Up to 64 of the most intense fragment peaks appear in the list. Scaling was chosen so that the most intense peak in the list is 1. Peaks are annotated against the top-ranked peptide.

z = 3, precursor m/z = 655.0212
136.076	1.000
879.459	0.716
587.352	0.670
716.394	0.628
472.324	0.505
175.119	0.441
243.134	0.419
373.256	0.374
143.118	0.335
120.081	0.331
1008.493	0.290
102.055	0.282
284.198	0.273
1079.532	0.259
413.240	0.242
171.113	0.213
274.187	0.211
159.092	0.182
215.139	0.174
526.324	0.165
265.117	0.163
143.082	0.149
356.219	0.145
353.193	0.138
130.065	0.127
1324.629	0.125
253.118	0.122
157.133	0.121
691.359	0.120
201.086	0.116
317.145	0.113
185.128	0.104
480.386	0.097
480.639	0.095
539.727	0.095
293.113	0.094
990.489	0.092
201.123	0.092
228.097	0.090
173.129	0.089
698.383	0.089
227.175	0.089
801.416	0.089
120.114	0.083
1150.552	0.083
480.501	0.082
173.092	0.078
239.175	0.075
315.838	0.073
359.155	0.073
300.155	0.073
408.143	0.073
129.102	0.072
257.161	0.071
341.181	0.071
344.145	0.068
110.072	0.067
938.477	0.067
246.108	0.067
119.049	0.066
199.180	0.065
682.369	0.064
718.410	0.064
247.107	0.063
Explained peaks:
  102.055 imm. E
  136.076 imm. Y
  143.082 int. AA
  143.118 a(2)
  171.113 b(2)
  173.092 int. AE-CO
  173.129 int. IS-CO
  175.119 y(1)
  199.180 int. LL-CO
  201.086 int. AE
  201.123 int. IS
  215.139 int. LE-CO
  227.175 int. LL
  228.097 int. SSA-H2O
  243.134 int. LE
  246.108 int. SSA
  257.161 y(2)-NH3
  265.117 int. EY-CO
  274.187 y(2)
  284.198 b(3)
  293.113 int. EY
  317.145 int. SSAA
  344.145 int. EDV
  356.219 int. LLE
  359.155 int. SAAE
  373.256 y(3)
  408.143 int. YED
  413.240 b(4)
  472.324 y(4)
  526.324 b(5)
  587.352 y(5)
  698.383 y(6)-H2O
  716.394 y(6)
  879.459 y(7)
  990.489 y(8)-H2O
  1008.493 y(8)
  1079.532 y(9)
  1324.629 y(12)
Peptide: GLLEIISSAAEYEDVVVR
Confidence in the match: 99%
Next best: none found
Modifications: none
Molecular formula: C87H143N21O30
Calculated mass: 1962.0310 Da
Share of listed intensity explained: 78%
Backbone bonds with an ion: 14 of 17
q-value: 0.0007
Protein: U5 small nuclear ribonucleoprotein 200 kDa helicase (Brr2, Q9VUV9)
Position in protein: 1843-1860
Precursor neutral mass: 1962.042 Da
Stretches of unproven order: G1-L2, S7-A9

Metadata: The sample is from Drosophila melanogaster. Peptides were generated by digestion with trypsin. The spectra come from Q Exactive, and fragmentation was by HCD.